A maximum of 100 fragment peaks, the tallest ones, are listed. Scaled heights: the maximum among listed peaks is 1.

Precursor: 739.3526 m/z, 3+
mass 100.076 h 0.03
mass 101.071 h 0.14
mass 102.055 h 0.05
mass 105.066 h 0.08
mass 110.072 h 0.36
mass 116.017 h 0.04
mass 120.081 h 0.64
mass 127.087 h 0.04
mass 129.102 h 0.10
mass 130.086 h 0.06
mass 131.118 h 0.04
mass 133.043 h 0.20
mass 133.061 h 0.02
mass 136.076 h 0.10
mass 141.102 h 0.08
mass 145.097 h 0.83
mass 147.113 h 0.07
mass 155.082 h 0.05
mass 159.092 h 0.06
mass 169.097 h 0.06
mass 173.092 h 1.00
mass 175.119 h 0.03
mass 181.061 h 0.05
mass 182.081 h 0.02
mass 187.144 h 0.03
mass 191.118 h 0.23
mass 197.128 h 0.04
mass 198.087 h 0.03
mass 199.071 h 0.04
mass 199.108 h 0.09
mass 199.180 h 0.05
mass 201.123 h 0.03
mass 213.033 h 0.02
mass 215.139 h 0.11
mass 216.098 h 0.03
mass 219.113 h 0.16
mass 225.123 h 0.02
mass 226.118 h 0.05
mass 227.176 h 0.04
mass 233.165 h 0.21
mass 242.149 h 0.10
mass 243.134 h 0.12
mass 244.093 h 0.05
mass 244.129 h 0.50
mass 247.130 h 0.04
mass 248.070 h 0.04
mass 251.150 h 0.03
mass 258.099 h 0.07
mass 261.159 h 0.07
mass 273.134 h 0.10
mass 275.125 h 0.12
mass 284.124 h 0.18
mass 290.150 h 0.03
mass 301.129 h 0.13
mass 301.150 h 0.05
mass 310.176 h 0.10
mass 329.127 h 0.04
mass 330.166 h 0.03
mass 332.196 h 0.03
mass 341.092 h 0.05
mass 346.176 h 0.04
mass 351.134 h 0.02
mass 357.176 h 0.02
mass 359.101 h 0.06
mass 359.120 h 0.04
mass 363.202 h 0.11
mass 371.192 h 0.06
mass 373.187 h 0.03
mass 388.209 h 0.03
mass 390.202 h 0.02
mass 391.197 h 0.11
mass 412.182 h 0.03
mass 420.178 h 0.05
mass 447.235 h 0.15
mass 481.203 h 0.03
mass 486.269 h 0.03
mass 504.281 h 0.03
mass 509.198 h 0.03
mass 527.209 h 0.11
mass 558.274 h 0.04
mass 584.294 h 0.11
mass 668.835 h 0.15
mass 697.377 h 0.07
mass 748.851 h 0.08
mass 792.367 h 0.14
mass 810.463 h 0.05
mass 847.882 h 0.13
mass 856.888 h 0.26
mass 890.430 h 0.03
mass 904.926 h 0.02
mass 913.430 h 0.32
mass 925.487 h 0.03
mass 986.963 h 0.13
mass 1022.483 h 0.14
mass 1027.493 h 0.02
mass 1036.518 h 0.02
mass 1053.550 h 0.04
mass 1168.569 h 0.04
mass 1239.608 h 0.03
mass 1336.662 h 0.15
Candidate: TAAFIESC(+57.02)PADQDILHHYK
P(correct): 99%
Elemental formula: C98H146N26O31S | Backbone bonds with an ion: 17 of 18 | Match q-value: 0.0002
Fragment assignments:
101.071 → imm Q
102.055 → imm E
110.072 → imm H
120.081 → imm F
129.102 → y1-H2O
130.086 → y1-NH3
133.043 → imm C(cam)
136.076 → imm Y
141.102 → internal-PA-CO
145.097 → a2
147.113 → y1
155.082 → b2-H2O
169.097 → internal-PA
173.092 → b2
191.118 → internal-AF-CO
199.180 → internal-IL-CO
215.139 → internal-IE-CO
216.098 → internal-DQ-CO
219.113 → internal-AF
225.123 → internal-IE-H2O
226.118 → b3-H2O
227.176 → internal-IL
233.165 → internal-FI-CO
243.134 → internal-IE
244.093 → internal-DQ
244.129 → b3
247.130 → internal-HH-CO
248.070 → internal-SC(+57.02)
251.150 → internal-LH
261.159 → internal-FI
273.134 → internal-HY-CO
275.125 → internal-HH
284.124 → internal-PAD
290.150 → internal-AAF
301.129 → internal-HY
310.176 → y2
329.127 → internal-C(+57.02)PA
330.166 → internal-IES
332.196 → internal-AFI
357.176 → internal-QDI
359.120 → internal-DQD
363.202 → a4
373.187 → b4-H2O
388.209 → internal-LHH
390.202 → internal-FIE
391.197 → b4
412.182 → internal-PADQ
447.235 → y3
486.269 → b5-H2O
504.281 → b5
527.209 → internal-PADQD
584.294 → y4
668.835 → y11(2+)
697.377 → y5
748.851 → y12(2+)
792.367 → y13(2+)
810.463 → y6
847.882 → y14-H2O(2+)
856.888 → y14(2+)
913.430 → y15(2+)
925.487 → y7
986.963 → y16(2+)
1022.483 → y17(2+)
1036.518 → y8-NH3
1053.550 → y8
1168.569 → y9
1239.608 → y10
1336.662 → y11

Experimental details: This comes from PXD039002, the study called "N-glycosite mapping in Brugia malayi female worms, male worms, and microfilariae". Origin (species): Brugia malayi. Conditions of this sample: material: microfilariae; time: microfilariae; treatment: PNGase F deglycosylation in 18O water; extract: total tryptic peptides (no enrichment). The proteins had been digested by trypsin. Fragmentation: HCD; instrument: Q Exactive.